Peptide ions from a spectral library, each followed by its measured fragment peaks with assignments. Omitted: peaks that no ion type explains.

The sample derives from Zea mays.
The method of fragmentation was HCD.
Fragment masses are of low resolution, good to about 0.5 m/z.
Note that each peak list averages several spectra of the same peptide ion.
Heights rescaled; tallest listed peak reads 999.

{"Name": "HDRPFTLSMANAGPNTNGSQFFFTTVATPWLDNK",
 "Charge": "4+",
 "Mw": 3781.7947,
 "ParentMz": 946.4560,
 "peakList": [[235.15, 202, "b2-H2O"], [261.22, 175, "y2"], [376.21, 157, "y3"], [489.34, 217, "y4"], [543.49, 123, "b9^2+"], [579.00, 257, "b10^2+"], [628.33, 266, "b18^3+"], [636.06, 374, "b11^2+"], [671.40, 317, "b12^2+"], [699.82, 376, "b13^2+ or b20^3+"], [737.41, 124, "b6-NH3"], [772.52, 852, "y6"], [773.50, 347, "y6 13C"], [805.68, 155, "b15^2+"], [873.52, 545, "y7"], [874.51, 217, "y7 13C"], [926.49, 134, "y8-H2O or a8"], [941.80, 149, "b18^2+"], [985.17, 220, "b19^2+"], [1043.64, 262, "y9"], [1049.29, 719, "b20^2+"], [1122.85, 999, "b21^2+"], [1144.69, 231, "y10"], [1156.67, 137, "b10"], [1196.41, 976, "b22^2+"], [1245.79, 412, "y11"], [1269.94, 407, "b23^2+"], [1270.67, 192, "b11"], [1341.70, 158, "b12"], [1342.74, 138, "b12 13C"], [1361.99, 360, "b25-H2O^2+"], [1398.80, 202, "b13"]]}
Match confidence: firm

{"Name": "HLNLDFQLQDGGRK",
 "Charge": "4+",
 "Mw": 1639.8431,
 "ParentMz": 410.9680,
 "peakList": [[209.29, 102, "y4^2+"], [223.21, 291, "a2"], [251.20, 607, "b2"], [347.25, 999, "b3-H2O"], [365.26, 509, "b3"], [366.27, 113, "b3 13C"], [387.35, 154, "y7^2+"], [400.29, 81, "y4-NH3"], [417.32, 586, "y4"], [418.30, 118, "y4 13C"], [450.32, 119, "a4"], [478.34, 401, "b4"], [479.30, 108, "b4 13C"], [514.38, 104, "y5-H2O"], [515.33, 166, "y5-NH3"], [532.38, 661, "y5"], [533.39, 133, "y5 13C"], [593.41, 379, "b5"], [594.42, 98, "b5 13C"], [643.42, 189, "y6-NH3"], [660.40, 365, "y6"], [661.41, 101, "y6 13C"], [756.47, 76, "y7-NH3"], [773.51, 286, "y7"], [774.48, 100, "y7 13C"]]}
Match confidence: firm